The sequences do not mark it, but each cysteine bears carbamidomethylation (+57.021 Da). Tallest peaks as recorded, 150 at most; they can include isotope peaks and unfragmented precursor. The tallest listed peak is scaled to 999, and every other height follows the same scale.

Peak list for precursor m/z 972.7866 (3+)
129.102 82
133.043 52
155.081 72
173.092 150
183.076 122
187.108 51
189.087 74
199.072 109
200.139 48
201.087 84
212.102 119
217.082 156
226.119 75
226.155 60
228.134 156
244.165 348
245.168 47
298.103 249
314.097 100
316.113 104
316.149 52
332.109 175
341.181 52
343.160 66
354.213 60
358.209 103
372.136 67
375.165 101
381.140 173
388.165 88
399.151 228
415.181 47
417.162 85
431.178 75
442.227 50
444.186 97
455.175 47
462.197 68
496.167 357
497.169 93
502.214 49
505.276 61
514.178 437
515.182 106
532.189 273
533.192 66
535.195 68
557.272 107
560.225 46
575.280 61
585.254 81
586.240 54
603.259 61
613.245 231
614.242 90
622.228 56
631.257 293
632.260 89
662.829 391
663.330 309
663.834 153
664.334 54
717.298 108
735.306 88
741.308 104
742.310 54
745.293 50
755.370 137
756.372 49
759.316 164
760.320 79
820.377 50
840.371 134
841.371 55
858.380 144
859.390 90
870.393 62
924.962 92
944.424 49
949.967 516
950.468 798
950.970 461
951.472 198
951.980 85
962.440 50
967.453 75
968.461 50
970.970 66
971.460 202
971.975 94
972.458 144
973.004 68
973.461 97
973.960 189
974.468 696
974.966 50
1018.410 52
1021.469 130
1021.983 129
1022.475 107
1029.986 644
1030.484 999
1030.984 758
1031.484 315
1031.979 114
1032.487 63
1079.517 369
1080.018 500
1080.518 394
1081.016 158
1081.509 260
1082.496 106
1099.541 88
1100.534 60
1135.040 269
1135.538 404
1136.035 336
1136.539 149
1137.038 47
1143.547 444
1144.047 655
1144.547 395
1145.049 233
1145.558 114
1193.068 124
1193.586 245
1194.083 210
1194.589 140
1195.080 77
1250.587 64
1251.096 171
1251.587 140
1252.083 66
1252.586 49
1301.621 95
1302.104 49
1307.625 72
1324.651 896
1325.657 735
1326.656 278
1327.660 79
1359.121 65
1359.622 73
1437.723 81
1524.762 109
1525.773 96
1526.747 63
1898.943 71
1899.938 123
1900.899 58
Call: EADTDVQVCPNYSIPQKTDSYFNPK
Assignment confidence: confident
Runners-up: nothing close
Mods: only the fixed ones
Chemical formula: C127H190N32O45S
Precursor error: +3.3 ppm
Share of listed intensity explained: 77%
Bonds covered: 17 of 24
Precursor neutral mass: 2915.338 Da
Residues the ladder does not order: E1-A2, P10-Y12, P15-Q16, K17-T18, S20-Y21, P24-K25
Ion assignments:
m/z 244.165: y2
m/z 358.209: y3
m/z 505.276: y4
m/z 755.370: y6
m/z 870.393: y7
m/z 1099.541: y9
m/z 1324.651: y11
m/z 662.829: y11²⁺
m/z 1437.723: y12
m/z 1524.762: y13
m/z 1898.943: y16
m/z 949.967: y16²⁺
m/z 1029.986: y17²⁺
m/z 1079.517: y18²⁺
m/z 1143.547: y19²⁺
m/z 1193.068: y20²⁺
m/z 1250.587: y21²⁺
m/z 201.087: b2
m/z 316.113: b3
m/z 417.162: b4
m/z 532.189: b5
m/z 631.257: b6
m/z 759.316: b7
m/z 858.380: b8
m/z 1018.410: b9
m/z 129.102: y1-H2O
m/z 226.155: y2-H2O
m/z 341.181: y3-NH3
m/z 1307.625: y11-NH3
m/z 1021.469: y17-NH3²⁺
m/z 1135.040: y19-NH3²⁺
m/z 183.076: b2-H2O
m/z 298.103: b3-H2O
m/z 399.151: b4-H2O
m/z 514.178: b5-H2O
m/z 613.245: b6-H2O
m/z 741.308: b7-H2O
m/z 840.371: b8-H2O
m/z 173.092: a2
m/z 603.259: a6
m/z 189.087: internal-DT-CO
m/z 199.072: internal-DT-H2O
m/z 200.139: internal-VQ-CO
m/z 212.102: internal-PN
m/z 217.082: internal-DT
m/z 226.119: internal-PQ
m/z 228.134: internal-VQ
m/z 314.097: internal-DTD-H2O
m/z 316.149: internal-TDV
m/z 332.109: internal-DTD
m/z 343.160: internal-DVQ
m/z 354.213: internal-PQK
m/z 372.136: internal-CPN
m/z 375.165: internal-PNY
m/z 388.165: internal-QVC
m/z 431.178: internal-DTDV
m/z 442.227: internal-DVQV
m/z 462.197: internal-PNYS
m/z 535.195: internal-CPNY
m/z 575.280: internal-PNYSI
m/z 133.043: imm(C(cam))
m/z 245.168: y2 M+1
m/z 515.182: b5-H2O M+1
m/z 533.192: b5 M+1
m/z 632.260: b6 M+1
m/z 663.330: y11²⁺ M+1
m/z 663.834: y11²⁺ M+2
m/z 664.334: y11²⁺ M+3
m/z 742.310: b7-H2O M+1
m/z 756.372: y6 M+1
m/z 760.320: b7 M+1
m/z 841.371: b8-H2O M+1
m/z 859.390: b8 M+1
m/z 950.468: y16²⁺ M+1
m/z 950.970: y16²⁺ M+2
m/z 951.472: y16²⁺ M+3
m/z 1030.484: y17²⁺ M+1
m/z 1030.984: y17²⁺ M+2
m/z 1031.484: y17²⁺ M+3
m/z 1080.018: y18²⁺ M+1
m/z 1080.518: y18²⁺ M+2
m/z 1081.016: y18²⁺ M+3
m/z 1135.538: y19-NH3²⁺ M+1
m/z 1136.035: y19-NH3²⁺ M+2
m/z 1136.539: y19-NH3²⁺ M+3
m/z 1144.047: y19²⁺ M+1
m/z 1144.547: y19²⁺ M+2
m/z 1145.049: y19²⁺ M+3
m/z 1251.096: y21²⁺ M+1
m/z 1251.587: y21²⁺ M+2
m/z 1252.083: y21²⁺ M+3
m/z 1325.657: y11 M+1
m/z 1326.656: y11 M+2
m/z 1327.660: y11 M+3
m/z 1525.773: y13 M+1
m/z 1899.938: y16 M+1

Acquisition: The sample material stems from Homo sapiens. Sample conditions: extract: whole proteome; method: triplex SILAC (light/medium/heavy), basic reversed-phase fractionation, Q Exactive; silac mix: light DMSO, medium lenalidomide 1 uM, heavy lenalidomide 10 uM; fraction: 02. The peptides result from digestion with trypsin. Ion dissociation was performed by HCD.